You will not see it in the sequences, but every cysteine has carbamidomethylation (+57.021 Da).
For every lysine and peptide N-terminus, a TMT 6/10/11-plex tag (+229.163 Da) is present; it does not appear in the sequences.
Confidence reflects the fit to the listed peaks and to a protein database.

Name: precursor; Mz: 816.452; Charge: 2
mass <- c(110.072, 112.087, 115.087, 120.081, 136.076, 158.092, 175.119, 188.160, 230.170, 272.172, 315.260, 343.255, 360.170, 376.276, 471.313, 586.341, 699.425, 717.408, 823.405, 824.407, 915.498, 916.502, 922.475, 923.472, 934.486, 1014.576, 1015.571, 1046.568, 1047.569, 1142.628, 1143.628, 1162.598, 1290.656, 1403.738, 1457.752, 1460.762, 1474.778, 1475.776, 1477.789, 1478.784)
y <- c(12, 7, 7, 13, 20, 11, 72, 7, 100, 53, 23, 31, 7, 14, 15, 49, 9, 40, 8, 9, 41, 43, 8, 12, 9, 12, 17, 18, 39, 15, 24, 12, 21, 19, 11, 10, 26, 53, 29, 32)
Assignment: LQDLTDVQIMAR
Reliability: 99%
Other contenders: nothing close
Mods: only the fixed ones | Formula: C67[13C]4H123N18[15N]O22S | Intensity explained: 52% | Protein: SLAIN motif-containing protein 1 (SLAIN1, Q8ND83) | Location: 268-279 | Taxon: Homo sapiens | Observed mass: 1630.889 Da | Residues whose order the peaks leave open: T5-D6, I9-A11
Assignments: imm(R-NH3) at 112.087, y1-NH3 at 158.092, y1 at 175.119, tag ion at 230.170, a1 at 315.260, b1 at 343.255, y3-NH3 at 360.170, b2 at 471.313, b3 at 586.341, b4 at 699.425, y6 at 717.408, b6 at 915.498, b6 M+1 at 916.502, b7 at 1014.576, y9 at 1046.568, b8 at 1142.628

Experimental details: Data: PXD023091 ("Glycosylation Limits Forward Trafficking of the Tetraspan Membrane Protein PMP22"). The biological source of the sample is Homo sapiens. Recorded for this sample: strain: HEK293; material: cell lysate; treatment: anti-myc co-immunoprecipitation (PMP22 bait); extract: anti-myc immunoprecipitate; method: TMT 6-plex, MudPIT LC-MS/MS. The digesting enzyme was trypsin. Acquired with HCD fragmentation.